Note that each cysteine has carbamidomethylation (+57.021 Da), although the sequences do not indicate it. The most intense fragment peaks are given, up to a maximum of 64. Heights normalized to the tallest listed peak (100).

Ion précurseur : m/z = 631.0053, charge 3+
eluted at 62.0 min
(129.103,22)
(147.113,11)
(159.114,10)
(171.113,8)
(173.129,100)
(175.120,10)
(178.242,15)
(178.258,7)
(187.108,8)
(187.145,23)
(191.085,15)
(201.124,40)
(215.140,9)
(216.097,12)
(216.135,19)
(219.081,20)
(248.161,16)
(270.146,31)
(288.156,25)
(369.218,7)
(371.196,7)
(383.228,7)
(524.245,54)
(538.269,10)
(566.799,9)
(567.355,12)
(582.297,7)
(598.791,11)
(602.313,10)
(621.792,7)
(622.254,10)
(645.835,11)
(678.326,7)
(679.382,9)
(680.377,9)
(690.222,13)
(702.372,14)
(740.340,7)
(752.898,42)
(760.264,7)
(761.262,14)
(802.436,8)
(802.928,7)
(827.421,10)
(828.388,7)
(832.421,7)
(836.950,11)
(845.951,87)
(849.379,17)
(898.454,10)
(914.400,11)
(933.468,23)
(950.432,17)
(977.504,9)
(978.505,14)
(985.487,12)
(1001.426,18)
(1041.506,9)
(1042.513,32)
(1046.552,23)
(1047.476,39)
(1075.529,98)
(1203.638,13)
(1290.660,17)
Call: TVSVTLSKPNSVETAETK, 0.99
Modified residues: none | Chemical formula: C80H139N21O31 | Calculated monoisotopic mass: 1889.9946 Da | Explained intensity: 54% | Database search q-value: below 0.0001 | Order not shown by the fragments: T1-V2, P9-V12, E13-E16
Peak annotations: 129.103 = y1-18 | 147.113 = y1 | 159.114 = internal-VS-28 | 173.129 = a2 | 187.108 = internal-VS | 187.145 = internal-TL-28 | 201.124 = b2 | 215.140 = internal-TL | 216.135 = internal-SK | 248.161 = y2 | 270.146 = b3-18 | 288.156 = b3 | 369.218 = b4-18 | 538.269 = y10^2 | 602.313 = y11^2 | 645.835 = y12^2 | 678.326 = y6 | 702.372 = y13^2 | 752.898 = y14^2 | 802.436 = y15^2 | 836.950 = y16-18^2 | 845.951 = y16^2 | 1075.529 = y10 | 1290.660 = y12

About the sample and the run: Sample from Caenorhabditis elegans. Conditions of this sample: material: whole body; genotype: wild type; treatment: Escherichia coli OP50 (control); time: 12 h post L4 (young adult); medium: peptone-free medium plates. Enzyme: trypsin. The instrument was Orbitrap Fusion Lumos, and the fragmentation method was HCD.